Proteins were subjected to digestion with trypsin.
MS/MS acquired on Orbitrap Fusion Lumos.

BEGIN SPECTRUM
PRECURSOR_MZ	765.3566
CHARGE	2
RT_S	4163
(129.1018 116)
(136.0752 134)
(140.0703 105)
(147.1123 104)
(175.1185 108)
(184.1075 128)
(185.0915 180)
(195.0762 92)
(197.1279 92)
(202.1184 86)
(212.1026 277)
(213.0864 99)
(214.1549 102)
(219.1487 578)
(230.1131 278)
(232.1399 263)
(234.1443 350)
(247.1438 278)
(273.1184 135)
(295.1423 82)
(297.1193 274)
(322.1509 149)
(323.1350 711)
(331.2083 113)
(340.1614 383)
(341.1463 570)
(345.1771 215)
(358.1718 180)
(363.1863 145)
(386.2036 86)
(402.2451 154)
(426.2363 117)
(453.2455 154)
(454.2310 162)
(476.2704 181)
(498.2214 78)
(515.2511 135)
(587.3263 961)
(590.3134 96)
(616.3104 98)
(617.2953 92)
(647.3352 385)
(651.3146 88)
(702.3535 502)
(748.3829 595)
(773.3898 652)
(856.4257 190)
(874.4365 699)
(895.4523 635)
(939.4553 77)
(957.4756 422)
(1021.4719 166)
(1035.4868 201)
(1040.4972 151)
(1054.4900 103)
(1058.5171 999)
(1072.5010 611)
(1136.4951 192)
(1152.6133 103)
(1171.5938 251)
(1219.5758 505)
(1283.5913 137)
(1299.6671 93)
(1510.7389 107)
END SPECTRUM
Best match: VFFDM[Oxidation]TADGQAVGR
Conf.: 99%
Close rivals: none
Chemical formula: C66H100N18O22S
Mass error: +0.4 ppm
Explained intensity: 39%
Bonds covered: 11 of 13
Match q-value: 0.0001
Protein match: Peptidyl-prolyl cis-trans isomerase (g.10035, A0A1B6G2X9)
Residues: 46-59
Precursor neutral mass: 1528.699 Da
Residues the ladder does not order: V1-F2, G9-Q10
Peak annotations: 175.1185 is y1+, 232.1399 is y2+, 331.2083 is y3+, 402.2451 is y4+, 587.3263 is y6+, 702.3535 is y7+, 773.3898 is y8+, 874.4365 is y9+, 1021.4719 is y10+, 1136.4951 is y11+, 247.1438 is b2+, 856.4257 is y9-H2O+, 957.4756 is y10-CH4SO+, 1072.5010 is y11-CH4SO+, 1219.5758 is y12-CH4SO+, 219.1487 is a2+